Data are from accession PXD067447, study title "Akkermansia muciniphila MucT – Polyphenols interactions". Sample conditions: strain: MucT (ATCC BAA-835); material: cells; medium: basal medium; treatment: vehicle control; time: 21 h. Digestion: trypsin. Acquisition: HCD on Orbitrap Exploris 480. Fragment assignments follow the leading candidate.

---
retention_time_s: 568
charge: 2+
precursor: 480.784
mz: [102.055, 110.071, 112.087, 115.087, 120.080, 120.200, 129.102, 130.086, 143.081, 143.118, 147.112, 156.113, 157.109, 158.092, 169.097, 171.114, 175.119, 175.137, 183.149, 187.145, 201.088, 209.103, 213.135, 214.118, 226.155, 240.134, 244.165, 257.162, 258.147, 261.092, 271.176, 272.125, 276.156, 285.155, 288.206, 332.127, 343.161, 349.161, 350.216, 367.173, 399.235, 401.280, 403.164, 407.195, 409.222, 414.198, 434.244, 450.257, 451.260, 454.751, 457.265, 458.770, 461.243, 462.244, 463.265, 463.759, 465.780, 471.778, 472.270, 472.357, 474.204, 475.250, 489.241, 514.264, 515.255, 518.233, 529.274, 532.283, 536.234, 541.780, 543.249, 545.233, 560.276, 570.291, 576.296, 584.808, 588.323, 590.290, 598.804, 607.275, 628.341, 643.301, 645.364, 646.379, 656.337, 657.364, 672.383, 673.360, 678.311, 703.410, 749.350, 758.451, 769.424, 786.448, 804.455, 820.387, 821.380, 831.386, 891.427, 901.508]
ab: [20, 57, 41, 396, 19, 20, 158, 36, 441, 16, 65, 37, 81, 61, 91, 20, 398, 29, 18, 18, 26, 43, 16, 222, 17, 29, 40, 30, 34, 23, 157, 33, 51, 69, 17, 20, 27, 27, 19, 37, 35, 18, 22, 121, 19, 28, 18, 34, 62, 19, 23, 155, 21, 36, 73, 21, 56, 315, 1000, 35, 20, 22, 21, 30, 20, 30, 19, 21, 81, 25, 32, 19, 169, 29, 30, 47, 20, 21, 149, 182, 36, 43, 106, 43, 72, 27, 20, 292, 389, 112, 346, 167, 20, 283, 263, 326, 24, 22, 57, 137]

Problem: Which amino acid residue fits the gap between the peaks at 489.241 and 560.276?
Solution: The interval measures 71.035 and matches alanine (A), residue mass 71.037.

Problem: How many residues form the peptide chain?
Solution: 9 amino acid residues.

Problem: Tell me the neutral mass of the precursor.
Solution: It comes to 959.553 Da, via (m/z − 1.00728) × 2.

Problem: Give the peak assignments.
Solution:
y1 +R	175.119
y2 +L	288.206
y3 +I	401.280
y6 +SSA	646.379
y7 +G	703.410
y8 +T	804.455
b5	489.241
b6 +A	560.276
b7 +I	673.360
b8 +L	786.448
y1-H2O	157.109
y1-NH3	158.092
y2-NH3	271.176
b6-NH3	543.249
b6-NH3(2+)	272.125
b7-NH3	656.337
b8-NH3	769.424
a5	461.243
a6	532.283
a7	645.364
a8	758.451
precursor-H2O(2+)	471.778
precursor-NH3(2+)	472.270
Imm-R-NH3	112.087

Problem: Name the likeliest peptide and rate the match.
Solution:
* RTGSSAILR (prob. 99%)
Further peaks fit a co-eluting peptide: AAAAAAEMEK, charge 2, m/z 481.73; its peaks: b2 143.081, y1 147.112, b3 214.118, y2 276.156, b4 285.155, y3 407.195, y4 536.234, y5 607.275, y6 678.311, y7 749.350, y8 820.387, y9 891.427